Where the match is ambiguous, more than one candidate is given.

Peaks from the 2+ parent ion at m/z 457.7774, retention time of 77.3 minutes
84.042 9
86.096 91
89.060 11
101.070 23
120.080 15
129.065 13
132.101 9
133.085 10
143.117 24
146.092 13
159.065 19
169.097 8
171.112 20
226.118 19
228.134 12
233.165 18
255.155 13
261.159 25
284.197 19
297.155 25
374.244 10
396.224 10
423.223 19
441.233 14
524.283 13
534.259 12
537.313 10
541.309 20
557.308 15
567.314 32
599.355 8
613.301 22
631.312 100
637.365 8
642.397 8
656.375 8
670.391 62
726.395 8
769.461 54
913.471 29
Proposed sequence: FLLPAGAVQ-(-0.98)
Estimated probability: 99%
Modifications: amidation on the C-terminus | Mass error: +1.9 ppm | Share of listed intensity explained: 58% | Backbone bonds with an ion: 5 of 8 | From protein: Peroxiredoxin-4 (PRDX4, Q13162) | Species: Homo sapiens
What each peak is: 86.096 -> immonium L/I; 101.070 -> immonium Q; 120.080 -> immonium F; 129.065 -> y1-NH3; 143.117 -> int AV-CO; 146.092 -> y1; 169.097 -> int PA; 171.112 -> int AV; 226.118 -> int PAG; 228.134 -> y2-NH3; 233.165 -> a2; 261.159 -> b2; 297.155 -> int PAGA; 374.244 -> b3; 396.224 -> int PAGAV; 524.283 -> y6-NH3; 541.309 -> y6; 599.355 -> b6; 637.365 -> y7-NH3; 642.397 -> a7; 670.391 -> b7; 769.461 -> b8

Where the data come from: The sample material stems from Homo sapiens. Conditions of this sample: run type: fraction series; strain: SK-N-MC expressing HLA-A*02:01; material: cells; health: Ewing sarcoma; treatment: untreated; extract: HLA class I peptides (bb7.2 immunoprecipitation); fraction: 2. No enzymatic digestion preceded the measurement of these peptides. The instrument used was Orbitrap Fusion.